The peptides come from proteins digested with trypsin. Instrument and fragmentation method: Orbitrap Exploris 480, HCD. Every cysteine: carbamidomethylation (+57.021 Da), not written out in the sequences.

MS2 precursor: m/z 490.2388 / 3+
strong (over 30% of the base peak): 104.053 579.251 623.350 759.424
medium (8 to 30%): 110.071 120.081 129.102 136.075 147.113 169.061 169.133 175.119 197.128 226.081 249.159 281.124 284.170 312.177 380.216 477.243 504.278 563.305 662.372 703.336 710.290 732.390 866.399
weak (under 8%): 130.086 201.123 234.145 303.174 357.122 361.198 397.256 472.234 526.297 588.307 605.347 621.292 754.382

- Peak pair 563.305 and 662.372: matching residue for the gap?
  The match is valine (V): gap 99.067, residue mass 99.068.

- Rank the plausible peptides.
  RYSGDMPVDTLSK
Certainty: almost certain

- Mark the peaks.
  Imm-M	104.053
y1-H2O	129.102
y1-NH3	130.086
Imm-Y	136.075
y1	147.113
int. PV-CO	169.133
int. PV	197.128
int. LS	201.123
y2	234.145
b5-H2O++	281.124
y7++	380.216
y5	563.305
b5	579.251
y6	662.372
b6	710.290
y7	759.424

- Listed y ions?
  y1, y2, y5, y6 and y7.

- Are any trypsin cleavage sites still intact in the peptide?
  No cut occurred after R1, so the count is 1.

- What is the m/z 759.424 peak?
  Ion: y7. m/z: 759.424. Corresponds to the last 7 residues (PVDTLSK), charge 1+.

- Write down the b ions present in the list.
  b5 and b6.